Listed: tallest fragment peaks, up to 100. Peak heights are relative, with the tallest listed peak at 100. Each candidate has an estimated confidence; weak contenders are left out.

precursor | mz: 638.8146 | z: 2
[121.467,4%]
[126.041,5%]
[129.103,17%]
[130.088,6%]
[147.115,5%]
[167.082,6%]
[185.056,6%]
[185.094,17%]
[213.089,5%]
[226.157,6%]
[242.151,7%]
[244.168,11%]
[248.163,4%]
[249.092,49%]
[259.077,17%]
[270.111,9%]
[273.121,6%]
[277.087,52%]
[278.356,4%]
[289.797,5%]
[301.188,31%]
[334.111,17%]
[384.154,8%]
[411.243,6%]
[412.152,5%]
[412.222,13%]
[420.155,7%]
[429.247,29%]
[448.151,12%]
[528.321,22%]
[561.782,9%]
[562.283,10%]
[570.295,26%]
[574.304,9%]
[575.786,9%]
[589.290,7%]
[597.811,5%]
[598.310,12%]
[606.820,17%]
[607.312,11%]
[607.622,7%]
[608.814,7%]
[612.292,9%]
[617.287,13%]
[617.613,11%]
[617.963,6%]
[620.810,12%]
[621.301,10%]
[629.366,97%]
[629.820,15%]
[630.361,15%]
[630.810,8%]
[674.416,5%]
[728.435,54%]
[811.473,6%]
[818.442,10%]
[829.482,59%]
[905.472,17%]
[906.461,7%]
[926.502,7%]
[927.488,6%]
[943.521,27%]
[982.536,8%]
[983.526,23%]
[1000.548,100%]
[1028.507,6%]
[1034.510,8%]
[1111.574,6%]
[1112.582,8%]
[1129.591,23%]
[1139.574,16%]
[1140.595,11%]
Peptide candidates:
#1 M(+15.99)EGNTVTVQGPK (99%)
Mass error: +1.4 ppm
Explained intensity: 69%
Bond coverage: 11 of 11
Protein match: Large ribosomal subunit protein uL6 (rplF, A0A8S0XAN4)
Protein positions: 19-30
Organism: Acididesulfobacillus acetoxydans
Observed mass: 1275.615 Da
Marked peaks:
129.103  y1-H2O
130.088  y1-NH3
147.115  y1
213.089  b2-CH4SO
226.157  y2-H2O
244.168  y2
249.092  a2
259.077  b2-H2O
270.111  b3-CH4SO
273.121  GNT internal
277.087  b2
301.188  y3
334.111  b3
384.154  b4-CH4SO
412.222  y4-NH3
420.155  a4
429.247  y4
448.151  b4
528.321  y5
606.820  precursor-CH4SO 2+
629.366  y6
629.820  precursor-H2O 2+
728.435  y7
811.473  y8-H2O
829.482  y8
926.502  y9-NH3
943.521  y9
982.536  y10-H2O
983.526  y10-NH3
1000.548  y10
1111.574  y11-H2O
1112.582  y11-H2O iso1
1129.591  y11
Apparently also in the isolation window: GALESGVREETK (2+), giving b3 242.151, y2 248.163, y7 818.442, y8 905.472, b10 1028.507

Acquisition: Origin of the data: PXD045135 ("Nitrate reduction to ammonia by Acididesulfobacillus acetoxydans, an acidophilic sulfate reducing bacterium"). organism=Acididesulfobacillus acetoxydans. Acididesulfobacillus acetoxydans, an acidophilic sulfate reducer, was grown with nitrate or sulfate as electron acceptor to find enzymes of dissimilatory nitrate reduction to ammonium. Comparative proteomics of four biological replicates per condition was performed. The sample was digested using trypsin. Acquired on Orbitrap Exploris 480 with HCD.